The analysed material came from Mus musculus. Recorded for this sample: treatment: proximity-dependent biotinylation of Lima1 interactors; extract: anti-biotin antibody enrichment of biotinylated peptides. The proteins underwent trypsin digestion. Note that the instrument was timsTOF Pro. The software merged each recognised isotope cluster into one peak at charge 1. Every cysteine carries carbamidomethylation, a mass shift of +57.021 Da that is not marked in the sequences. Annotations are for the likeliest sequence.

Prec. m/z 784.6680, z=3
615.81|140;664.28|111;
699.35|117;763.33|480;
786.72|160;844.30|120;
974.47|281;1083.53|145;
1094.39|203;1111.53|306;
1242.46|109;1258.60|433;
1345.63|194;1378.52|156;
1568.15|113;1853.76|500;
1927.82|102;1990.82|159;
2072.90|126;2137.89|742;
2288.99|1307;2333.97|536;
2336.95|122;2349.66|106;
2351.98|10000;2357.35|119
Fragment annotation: 844.30 y6+, 1094.39 y8+, 1378.52 y10+, 1853.76 y14+, 1990.82 y15+, 664.28 y15+++, 2137.89 y16+, 699.35 b6+, 974.47 b8+, 1111.53 b9+, 1258.60 b10+, 1345.63 b11+, 1083.53 a9+, 763.33 precursor-CH4SO+++, 2351.98 precursor+
First choice: DVFHSLFQHFSYNCM[Oxidation]M[Oxidation]EK
ID confidence: almost certain, 99%
Mods: oxidation on M15 and oxidation on M16 | Formula: C104H146N26O31S3 | Intensity explained: 83% | Backbone bonds with an ion: 9 of 17 | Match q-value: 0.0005 | Observed mass: 2350.982 Da | Stretches of unproven order: D1-V2, S5-L6, F7-Q8, N13-K18